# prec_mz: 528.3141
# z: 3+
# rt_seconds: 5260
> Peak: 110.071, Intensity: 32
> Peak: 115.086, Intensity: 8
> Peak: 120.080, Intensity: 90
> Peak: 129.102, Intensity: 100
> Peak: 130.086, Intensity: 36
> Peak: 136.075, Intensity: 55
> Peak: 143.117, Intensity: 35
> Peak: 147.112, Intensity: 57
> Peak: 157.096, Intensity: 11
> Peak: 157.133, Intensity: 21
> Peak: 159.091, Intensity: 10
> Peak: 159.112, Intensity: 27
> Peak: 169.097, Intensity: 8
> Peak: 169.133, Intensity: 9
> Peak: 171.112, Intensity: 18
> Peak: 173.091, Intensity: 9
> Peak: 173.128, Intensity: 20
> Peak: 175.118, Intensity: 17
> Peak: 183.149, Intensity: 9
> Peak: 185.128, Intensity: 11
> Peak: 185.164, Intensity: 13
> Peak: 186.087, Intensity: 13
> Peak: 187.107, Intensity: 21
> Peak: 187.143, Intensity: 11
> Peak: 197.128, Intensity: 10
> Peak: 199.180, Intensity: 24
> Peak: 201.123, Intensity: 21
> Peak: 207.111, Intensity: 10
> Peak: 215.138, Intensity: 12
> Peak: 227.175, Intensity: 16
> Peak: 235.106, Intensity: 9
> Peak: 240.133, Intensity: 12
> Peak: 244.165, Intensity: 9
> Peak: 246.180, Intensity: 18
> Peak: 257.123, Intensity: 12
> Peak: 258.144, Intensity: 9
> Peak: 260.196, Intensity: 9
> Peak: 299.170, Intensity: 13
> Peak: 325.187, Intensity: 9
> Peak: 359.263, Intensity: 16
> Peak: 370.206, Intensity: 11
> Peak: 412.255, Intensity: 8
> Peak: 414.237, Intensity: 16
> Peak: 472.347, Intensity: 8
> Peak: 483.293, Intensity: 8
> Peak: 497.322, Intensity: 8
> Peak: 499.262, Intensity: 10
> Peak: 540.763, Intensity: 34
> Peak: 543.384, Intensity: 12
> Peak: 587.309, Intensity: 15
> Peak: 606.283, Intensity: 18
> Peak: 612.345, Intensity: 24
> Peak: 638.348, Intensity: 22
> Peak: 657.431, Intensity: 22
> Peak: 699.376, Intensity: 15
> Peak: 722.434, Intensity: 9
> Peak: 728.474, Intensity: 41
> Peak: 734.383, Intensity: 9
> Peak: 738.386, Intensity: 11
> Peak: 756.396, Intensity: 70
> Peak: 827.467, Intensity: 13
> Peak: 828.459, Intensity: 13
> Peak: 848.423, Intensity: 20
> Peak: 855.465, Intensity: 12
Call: LGRGIDSGVANALLVK, very strong
Modified residues: none | Elemental formula: C69H123N21O21 | Calculated mass: 1581.9202 Da | Error: +0.1 ppm | Explained intensity: 41% | Cleavages seen: 12 of 15 | Measured neutral mass: 1581.920 Da | Order not fixed by the main ion series: L1-G2, R3-I5
Matched peaks: 129.102 -> y1-H2O | 130.086 -> y1-NH3 | 143.117 -> a2 | 147.112 -> y1 | 171.112 -> b2 | 246.180 -> y2 | 257.123 -> internal ANA | 299.170 -> internal NAL | 359.263 -> y3 | 370.206 -> internal ANAL | 412.255 -> internal NALL | 472.347 -> y4 | 497.322 -> b5 | 543.384 -> y5 | 612.345 -> b6 | 657.431 -> y6 | 699.376 -> b7 | 738.386 -> b8-H2O | 756.396 -> b8 | 827.467 -> a9 | 855.465 -> b9

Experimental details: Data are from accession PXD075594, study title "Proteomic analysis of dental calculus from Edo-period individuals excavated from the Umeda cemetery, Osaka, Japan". Sample details: organism: Homo sapiens; material: dental calculus (archaeological). The digesting enzyme was trypsin. Run on Q Exactive Plus, fragmented with HCD.